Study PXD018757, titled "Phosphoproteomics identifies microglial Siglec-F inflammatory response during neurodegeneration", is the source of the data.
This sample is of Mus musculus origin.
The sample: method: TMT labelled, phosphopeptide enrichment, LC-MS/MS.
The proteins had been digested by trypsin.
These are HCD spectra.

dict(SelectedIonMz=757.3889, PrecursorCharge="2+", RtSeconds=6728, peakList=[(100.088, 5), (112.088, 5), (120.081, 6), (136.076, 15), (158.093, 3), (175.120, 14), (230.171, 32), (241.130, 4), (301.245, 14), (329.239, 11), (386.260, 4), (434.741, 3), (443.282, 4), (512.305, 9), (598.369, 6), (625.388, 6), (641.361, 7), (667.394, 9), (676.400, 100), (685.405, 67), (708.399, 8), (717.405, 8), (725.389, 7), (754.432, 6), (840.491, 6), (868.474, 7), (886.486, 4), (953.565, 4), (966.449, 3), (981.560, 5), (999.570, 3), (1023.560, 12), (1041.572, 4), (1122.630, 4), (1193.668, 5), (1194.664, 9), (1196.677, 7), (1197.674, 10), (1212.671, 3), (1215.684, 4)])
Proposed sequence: [+229.1629]-VGGS[+79.9663]IENLLM[+15.9949]R
Confidence: 99%
Modified residues: a TMT 6/10/11-plex tag on the N-terminus, phosphorylation on S4 and oxidation on M10
Molecular formula: C58[13C]4H110N16[15N]O22PS
Bonds covered: 5 of 10
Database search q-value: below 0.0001
Protein's organism: Mus musculus
Neutral mass: 1512.763 Da
Residues whose order the peaks leave open: S4-N7, L8-M10
Fragment ions: {"112.088": "immonium R-NH3", "158.093": "y1-NH3", "175.120": "y1", "230.171": "tag ion", "301.245": "a1", "329.239": "b1", "386.260": "b2", "443.282": "b3", "512.305": "b4-H3PO4", "598.369": "y5-CH4SO", "625.388": "b5-H3PO4", "708.399": "precursor-H3PO4²⁺", "725.389": "precursor-CH4SO²⁺", "754.432": "b6-H3PO4", "840.491": "y7-CH4SO", "868.474": "b7-H3PO4", "886.486": "y7-H2O", "966.449": "b7", "981.560": "b8-H3PO4"}